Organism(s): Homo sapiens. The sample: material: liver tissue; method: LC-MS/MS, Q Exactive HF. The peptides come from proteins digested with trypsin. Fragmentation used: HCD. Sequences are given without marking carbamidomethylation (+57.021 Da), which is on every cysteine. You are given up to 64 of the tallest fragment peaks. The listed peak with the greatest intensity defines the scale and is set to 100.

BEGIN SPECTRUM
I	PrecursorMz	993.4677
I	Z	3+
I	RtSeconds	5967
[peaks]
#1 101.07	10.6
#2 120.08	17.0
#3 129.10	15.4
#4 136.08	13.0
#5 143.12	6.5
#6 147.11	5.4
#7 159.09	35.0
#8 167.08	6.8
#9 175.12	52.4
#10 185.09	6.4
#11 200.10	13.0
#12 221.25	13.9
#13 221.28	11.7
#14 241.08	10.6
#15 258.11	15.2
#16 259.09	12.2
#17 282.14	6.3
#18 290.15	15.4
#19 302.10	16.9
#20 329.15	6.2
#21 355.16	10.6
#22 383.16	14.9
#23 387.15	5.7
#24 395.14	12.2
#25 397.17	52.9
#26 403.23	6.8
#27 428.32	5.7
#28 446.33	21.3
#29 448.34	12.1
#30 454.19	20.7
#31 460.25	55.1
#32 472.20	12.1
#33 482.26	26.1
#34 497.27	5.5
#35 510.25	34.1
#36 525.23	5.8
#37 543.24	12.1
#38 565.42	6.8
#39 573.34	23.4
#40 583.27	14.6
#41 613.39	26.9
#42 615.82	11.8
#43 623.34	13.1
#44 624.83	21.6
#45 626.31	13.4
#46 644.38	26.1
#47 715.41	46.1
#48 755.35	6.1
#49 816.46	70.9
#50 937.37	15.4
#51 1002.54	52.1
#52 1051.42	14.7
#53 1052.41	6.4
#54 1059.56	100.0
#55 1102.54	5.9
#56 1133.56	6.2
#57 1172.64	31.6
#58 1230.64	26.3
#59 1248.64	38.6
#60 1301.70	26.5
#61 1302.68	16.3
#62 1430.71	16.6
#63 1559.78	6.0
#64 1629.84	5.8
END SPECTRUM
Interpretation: EGDVAACYANPSLAQ(+0.98)EELGWTAALGLDR, probability 0.45; or EGDVAACYAN(+0.98)PSLAQEELGWTAALGLDR, probability 0.45; or EGDVAACYANPSLAQEELGWTAALGLDR at M+1, probability 0.10
From protein: UDP-glucose 4-epimerase (GALE, Q14376) | Protein's organism: Homo sapiens | Neutral mass: 2977.381 Da
Explained peaks for the leading candidate: imm(Y) at 136.08, imm(W) at 159.09, internal PS-H2O at 167.08, y1 at 175.12, internal PS at 185.09, internal Q(+0.98)E-H2O at 241.08, internal Q(+0.98)E at 259.09, y2 at 290.15, b3 at 302.10, b4-H2O at 383.16, internal ACY at 395.14, y3 at 403.23, b5-H2O at 454.19, y4 at 460.25, b5 at 472.20, b6-H2O at 525.23, b6 at 543.24, y5 at 573.34, y6 at 644.38, y7 at 715.41, y8 at 816.46, b9 at 937.37, y9 at 1002.54, b10 at 1051.42, y10 at 1059.56, y11 at 1172.64, y12 at 1301.70, y14 at 1559.78